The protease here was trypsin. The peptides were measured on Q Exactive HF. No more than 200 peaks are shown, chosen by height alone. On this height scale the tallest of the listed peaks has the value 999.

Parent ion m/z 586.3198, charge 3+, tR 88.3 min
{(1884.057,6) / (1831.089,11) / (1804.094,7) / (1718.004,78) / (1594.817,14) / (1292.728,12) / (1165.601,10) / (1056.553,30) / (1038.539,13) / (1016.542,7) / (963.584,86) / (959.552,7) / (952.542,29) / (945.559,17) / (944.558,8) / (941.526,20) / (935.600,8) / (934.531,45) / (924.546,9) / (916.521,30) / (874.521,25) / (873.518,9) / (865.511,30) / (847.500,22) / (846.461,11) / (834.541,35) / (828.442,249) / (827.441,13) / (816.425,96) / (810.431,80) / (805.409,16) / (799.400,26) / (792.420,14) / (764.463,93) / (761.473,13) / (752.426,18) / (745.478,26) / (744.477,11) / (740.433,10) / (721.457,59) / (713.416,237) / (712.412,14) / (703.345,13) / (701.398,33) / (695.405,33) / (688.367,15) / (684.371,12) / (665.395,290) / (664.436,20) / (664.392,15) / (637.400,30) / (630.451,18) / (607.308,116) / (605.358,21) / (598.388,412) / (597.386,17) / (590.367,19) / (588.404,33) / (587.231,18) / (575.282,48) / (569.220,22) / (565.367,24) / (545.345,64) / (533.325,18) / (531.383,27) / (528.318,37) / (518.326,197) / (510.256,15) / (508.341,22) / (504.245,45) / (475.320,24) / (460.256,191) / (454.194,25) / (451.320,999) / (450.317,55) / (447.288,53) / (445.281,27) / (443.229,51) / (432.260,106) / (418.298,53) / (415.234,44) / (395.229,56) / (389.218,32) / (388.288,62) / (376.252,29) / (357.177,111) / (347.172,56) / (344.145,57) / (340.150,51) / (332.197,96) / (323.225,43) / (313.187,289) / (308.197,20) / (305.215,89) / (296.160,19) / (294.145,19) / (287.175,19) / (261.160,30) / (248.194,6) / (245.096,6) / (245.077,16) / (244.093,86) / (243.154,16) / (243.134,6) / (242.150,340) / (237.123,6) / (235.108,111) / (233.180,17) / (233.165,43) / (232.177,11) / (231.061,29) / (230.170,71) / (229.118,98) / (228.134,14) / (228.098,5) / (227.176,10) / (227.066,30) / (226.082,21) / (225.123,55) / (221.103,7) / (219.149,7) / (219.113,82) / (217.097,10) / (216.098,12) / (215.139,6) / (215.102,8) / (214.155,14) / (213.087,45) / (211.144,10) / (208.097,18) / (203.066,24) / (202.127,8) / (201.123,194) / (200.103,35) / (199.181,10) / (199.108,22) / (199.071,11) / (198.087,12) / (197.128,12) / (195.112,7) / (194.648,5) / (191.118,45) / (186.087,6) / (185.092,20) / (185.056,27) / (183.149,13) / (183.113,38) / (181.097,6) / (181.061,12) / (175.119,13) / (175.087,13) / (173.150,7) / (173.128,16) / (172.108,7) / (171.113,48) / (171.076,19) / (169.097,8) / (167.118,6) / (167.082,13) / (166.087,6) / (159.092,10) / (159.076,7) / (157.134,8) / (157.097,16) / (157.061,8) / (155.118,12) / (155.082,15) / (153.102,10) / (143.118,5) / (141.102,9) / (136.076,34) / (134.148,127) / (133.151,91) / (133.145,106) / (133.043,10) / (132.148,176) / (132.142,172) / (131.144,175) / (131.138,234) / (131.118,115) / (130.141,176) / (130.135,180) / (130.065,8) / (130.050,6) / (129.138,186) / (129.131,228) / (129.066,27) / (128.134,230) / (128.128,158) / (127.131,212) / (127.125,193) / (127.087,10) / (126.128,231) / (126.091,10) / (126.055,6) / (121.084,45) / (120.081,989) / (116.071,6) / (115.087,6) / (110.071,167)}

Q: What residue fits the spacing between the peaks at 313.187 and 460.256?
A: Observed 147.069, residue mass 147.068, matched to phenylalanine (F).

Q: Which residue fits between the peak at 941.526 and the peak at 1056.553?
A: Observed difference: 115.027. Matching residue: aspartate (D). Residue mass: 115.027.

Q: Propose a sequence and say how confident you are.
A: LQAFLQDLDDFK(tmtpro)
Estimated probability: 99%

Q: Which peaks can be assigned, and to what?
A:
451.320 y1
120.081 immonium F
598.388 y2
242.150 b2
313.187 b3
828.442 y4
713.416 y3
131.138 tag reporter
126.128 tag reporter
128.134 tag reporter
129.131 tag reporter
127.131 tag reporter
201.123 internal DL-CO
127.125 tag reporter
460.256 b4
129.138 tag reporter
130.135 tag reporter
132.148 tag reporter
130.141 tag reporter
131.144 tag reporter
132.142 tag reporter
128.128 tag reporter
134.148 tag reporter
357.177 internal LQD
133.145 tag reporter
432.260 a4
229.118 internal DL
816.425 b7
332.197 internal AFL
133.151 tag reporter
305.215 tag ion
244.093 internal QD
219.113 internal AF
810.431 y4-H2O
344.145 internal DLD
347.172 internal QAF
225.123 b2-NH3
443.229 b4-NH3
191.118 internal AF-CO
121.084 immonium F isotope
504.245 internal FLQD
233.165 internal FL-CO
200.103 internal QA
701.398 b6
695.405 y3-H2O
389.218 internal FLQ
261.160 internal FL
1056.553 y6
231.061 internal DD
799.400 b7-NH3
203.066 internal DD-CO
941.526 y5
296.160 b3-NH3
243.154 b2 isotope
214.155 a2
1038.539 y6-H2O
684.371 b6-NH3
216.098 internal QD-CO
202.127 internal DL-CO isotope
172.108 internal QA-CO
245.096 internal QD isotope

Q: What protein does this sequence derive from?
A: Spectrin beta chain (LOC314251, A6HCB4), residues 1063 to 1074; the same sequence is also encoded elsewhere (other genes: 1).

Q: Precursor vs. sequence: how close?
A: The calculated m/z is 586.3195, so the error is +0.4 ppm.

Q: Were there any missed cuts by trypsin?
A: Missed sites: 0.